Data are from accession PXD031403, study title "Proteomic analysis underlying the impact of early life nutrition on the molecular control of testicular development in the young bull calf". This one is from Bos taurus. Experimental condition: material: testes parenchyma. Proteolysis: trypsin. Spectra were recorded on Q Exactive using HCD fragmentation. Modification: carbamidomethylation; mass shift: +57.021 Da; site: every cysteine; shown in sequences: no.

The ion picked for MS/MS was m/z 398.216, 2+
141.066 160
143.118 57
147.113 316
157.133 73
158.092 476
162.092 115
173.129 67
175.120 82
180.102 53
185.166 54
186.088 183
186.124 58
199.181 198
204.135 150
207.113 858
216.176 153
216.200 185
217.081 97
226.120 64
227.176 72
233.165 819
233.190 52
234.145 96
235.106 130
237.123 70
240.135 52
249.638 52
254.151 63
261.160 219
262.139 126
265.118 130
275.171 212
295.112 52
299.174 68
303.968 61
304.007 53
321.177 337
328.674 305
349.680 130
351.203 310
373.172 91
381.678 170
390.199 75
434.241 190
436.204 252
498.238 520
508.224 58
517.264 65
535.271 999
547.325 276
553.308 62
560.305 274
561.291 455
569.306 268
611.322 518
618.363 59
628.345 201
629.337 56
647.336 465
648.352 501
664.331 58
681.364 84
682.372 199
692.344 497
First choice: FLVDSSK (confidence 0.99)
Chemical formula: C36H58N8O12
Matched intensity: 27%
Cleavages seen: 6 of 6
Protein: Probable glutathione peroxidase 8 (GPX8, Q2NL01)
Position in protein: 153-159
Organism: Bos taurus
Precursor neutral mass: 794.417 Da
Order not shown by the fragments: none
Annotation:
147.113	y1+
234.145	y2+
321.177	y3+
436.204	y4+
535.271	y5+
648.352	y6+
261.160	b2+
517.264	y5-H2O+
233.165	a2+